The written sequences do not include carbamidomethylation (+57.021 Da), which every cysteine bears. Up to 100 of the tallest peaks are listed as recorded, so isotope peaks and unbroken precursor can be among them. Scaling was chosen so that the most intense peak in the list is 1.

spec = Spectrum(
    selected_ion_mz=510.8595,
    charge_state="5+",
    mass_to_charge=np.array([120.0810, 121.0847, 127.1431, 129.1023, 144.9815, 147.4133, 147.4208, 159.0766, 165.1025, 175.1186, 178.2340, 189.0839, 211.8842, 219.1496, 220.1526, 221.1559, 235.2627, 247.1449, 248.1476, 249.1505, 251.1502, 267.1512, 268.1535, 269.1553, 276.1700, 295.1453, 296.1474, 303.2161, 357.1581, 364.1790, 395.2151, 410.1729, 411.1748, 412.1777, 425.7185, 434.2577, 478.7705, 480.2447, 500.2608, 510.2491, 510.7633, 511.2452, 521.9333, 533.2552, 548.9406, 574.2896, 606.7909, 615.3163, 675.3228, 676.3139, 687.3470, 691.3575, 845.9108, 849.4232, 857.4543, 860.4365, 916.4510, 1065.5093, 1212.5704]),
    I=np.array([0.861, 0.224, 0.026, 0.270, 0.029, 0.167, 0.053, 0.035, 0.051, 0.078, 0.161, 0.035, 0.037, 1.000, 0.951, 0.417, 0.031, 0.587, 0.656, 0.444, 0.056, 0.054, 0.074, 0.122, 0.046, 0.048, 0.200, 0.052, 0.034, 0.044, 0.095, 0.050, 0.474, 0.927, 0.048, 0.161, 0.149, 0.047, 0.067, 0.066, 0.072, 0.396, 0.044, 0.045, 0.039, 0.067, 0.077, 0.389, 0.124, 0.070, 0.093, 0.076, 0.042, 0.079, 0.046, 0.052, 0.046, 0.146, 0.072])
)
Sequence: EDFKLPTGTVLHFSEGTEQMKR
How sure: probable, 90%
Other possibilities: none close
PTMs: none
Precursor error: +1.1 ppm
Intensity explained: 22%
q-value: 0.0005
Taxon: Trichoplusia ni
Stretches of unproven order: E1-T7, G8-L11, S14-E15, G16-T17, E18-Q19
Identified fragments:
ion	m/z
y1	175.1186
y2	303.2161
y3	434.2577
y5	691.3575
y7	849.4232
y9	1065.5093
y9^2	533.2552
y10	1212.5704
y10^2	606.7909
y11^2	675.3228
y15^2	860.4365
b5-H2O	615.3163
Imm-F	120.0810
Imm-F 13C	121.0847

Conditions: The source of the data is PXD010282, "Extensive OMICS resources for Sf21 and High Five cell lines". The study covers Spodoptera frugiperda and Trichoplusia ni. Experimental condition: strain: High Five; material: cells; extract: tryptic peptides, high pH reversed-phase prefractionated; method: MaxQuant Andromeda peak list, HCD FTMS. The peptides come from proteins digested with trypsin. The software merged each recognised isotope cluster into one peak at charge 1.